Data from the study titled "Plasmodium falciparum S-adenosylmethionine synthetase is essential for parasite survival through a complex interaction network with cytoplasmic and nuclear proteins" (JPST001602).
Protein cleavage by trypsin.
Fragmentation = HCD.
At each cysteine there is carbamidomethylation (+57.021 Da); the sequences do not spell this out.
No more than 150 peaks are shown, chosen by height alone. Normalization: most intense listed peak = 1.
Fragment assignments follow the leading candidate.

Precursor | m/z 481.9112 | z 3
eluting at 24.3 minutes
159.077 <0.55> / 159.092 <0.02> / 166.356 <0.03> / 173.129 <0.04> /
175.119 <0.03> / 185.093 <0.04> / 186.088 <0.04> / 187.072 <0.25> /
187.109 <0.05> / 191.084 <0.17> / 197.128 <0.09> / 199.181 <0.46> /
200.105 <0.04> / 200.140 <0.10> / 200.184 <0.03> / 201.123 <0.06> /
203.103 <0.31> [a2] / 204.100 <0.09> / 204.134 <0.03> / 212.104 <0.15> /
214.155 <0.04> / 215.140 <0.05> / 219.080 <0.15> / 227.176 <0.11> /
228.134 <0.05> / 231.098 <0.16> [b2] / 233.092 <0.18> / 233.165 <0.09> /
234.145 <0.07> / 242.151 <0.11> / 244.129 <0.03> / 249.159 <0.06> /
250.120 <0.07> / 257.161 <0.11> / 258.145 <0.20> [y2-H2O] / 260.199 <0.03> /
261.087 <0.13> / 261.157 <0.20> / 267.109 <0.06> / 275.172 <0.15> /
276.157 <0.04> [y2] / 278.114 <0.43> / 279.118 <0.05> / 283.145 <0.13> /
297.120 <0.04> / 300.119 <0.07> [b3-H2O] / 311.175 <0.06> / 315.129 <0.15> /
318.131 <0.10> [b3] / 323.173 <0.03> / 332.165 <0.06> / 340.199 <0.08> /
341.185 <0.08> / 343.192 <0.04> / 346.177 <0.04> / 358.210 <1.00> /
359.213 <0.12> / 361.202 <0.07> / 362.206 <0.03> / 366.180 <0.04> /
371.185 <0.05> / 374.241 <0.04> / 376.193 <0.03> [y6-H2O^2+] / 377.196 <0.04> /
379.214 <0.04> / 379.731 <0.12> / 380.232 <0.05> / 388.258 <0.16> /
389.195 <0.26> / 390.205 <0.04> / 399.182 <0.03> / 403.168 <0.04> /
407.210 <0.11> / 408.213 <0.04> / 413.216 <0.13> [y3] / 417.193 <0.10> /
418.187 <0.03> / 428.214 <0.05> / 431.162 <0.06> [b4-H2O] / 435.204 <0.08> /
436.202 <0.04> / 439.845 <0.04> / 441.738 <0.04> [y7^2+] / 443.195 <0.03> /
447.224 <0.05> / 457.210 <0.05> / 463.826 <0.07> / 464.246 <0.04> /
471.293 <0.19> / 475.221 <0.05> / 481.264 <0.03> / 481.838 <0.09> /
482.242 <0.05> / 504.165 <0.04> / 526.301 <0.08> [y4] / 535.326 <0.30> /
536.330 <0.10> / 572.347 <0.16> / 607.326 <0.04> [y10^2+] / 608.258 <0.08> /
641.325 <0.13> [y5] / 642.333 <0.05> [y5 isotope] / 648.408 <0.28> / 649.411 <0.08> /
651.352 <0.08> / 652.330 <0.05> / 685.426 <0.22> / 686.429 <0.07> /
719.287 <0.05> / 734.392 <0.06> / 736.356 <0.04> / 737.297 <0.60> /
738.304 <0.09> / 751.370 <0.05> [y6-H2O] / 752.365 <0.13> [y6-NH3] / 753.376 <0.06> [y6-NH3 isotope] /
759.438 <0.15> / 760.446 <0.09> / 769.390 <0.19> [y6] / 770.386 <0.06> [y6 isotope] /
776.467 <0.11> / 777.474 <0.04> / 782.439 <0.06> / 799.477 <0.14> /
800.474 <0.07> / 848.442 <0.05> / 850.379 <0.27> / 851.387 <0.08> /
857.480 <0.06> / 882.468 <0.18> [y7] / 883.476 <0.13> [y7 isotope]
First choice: TESMIIQDIHEK (almost certain)
Modified residues: none
Molecular formula: C61H102N16O22S
Theoretical neutral mass: 1442.7075 Da
Mass error: +2.9 ppm
Explained intensity: 16%
Bond coverage: 8 of 11
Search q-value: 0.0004
Neutral mass: 1442.712 Da
Order not fixed by the main ion series: T1-E2, M4-I5, E11-K12